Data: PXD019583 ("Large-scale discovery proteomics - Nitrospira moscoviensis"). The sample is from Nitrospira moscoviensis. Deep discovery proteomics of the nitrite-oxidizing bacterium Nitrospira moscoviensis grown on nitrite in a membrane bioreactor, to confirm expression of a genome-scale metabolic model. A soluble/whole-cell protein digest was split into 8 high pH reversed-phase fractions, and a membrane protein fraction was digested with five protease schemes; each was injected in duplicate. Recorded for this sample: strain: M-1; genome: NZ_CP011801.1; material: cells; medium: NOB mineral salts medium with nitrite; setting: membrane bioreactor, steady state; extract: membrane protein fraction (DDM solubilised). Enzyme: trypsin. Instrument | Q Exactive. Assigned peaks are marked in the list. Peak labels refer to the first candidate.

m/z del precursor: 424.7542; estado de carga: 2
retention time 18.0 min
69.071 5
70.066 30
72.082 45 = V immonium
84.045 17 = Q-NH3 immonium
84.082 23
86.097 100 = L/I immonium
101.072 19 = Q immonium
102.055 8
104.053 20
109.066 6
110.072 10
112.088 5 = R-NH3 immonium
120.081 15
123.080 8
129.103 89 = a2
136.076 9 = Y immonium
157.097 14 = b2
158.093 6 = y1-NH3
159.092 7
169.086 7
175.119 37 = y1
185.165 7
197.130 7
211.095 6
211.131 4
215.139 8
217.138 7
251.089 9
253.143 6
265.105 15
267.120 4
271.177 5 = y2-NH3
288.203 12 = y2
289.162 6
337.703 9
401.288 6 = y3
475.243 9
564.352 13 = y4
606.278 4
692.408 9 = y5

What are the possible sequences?
GVQYLLR (prob. 99%)

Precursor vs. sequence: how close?
Taking 424.7531 as the calculated m/z, the error equals +2.7 ppm.

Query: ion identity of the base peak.
m/z 86.097 is identified as L/I immonium, representing the immonium ion of leucine or isoleucine.

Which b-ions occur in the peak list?
b2.